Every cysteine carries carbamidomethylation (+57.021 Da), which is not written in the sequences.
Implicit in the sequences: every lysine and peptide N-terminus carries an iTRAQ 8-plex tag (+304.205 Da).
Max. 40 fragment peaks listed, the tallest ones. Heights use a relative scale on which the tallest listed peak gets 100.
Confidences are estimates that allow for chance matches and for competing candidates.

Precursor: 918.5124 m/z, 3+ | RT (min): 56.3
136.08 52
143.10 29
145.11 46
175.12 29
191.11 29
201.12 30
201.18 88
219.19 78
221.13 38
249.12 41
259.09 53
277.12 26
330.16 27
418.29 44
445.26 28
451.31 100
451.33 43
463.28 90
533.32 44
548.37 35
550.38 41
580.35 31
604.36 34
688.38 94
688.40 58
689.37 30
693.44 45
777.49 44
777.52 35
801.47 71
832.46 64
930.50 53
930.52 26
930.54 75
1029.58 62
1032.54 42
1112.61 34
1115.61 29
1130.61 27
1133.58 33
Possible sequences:
- GTPQIEVTFEVDAN[Deamidated]GILNVK (confidence 0.30)
- GTPQIEVTFEVDANGILNVK selected as M+1 (confidence 0.30)
- GTPQIEVTFEVDANGILN[Deamidated]VK (confidence 0.20)
Precursor neutral mass: 2752.515 Da
Annotated peaks, taking the likeliest candidate: 451.31 = y1; 550.38 = y2; 777.52 = y4; 463.28 = b2; 688.40 = b4; 801.47 = b5; 930.52 = b6; 1029.58 = b7; 1130.61 = b8; 445.26 = b2-H2O; 1112.61 = b8-H2O

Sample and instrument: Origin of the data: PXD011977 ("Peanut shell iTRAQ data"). The material is from Arachis hypogaea. Sample details: run type: fraction series; material: shell; extract: high-pH reversed-phase peptide fraction; itraq channels: mixed treatment conditions. Digested with trypsin. MS/MS acquired on TripleTOF 5600.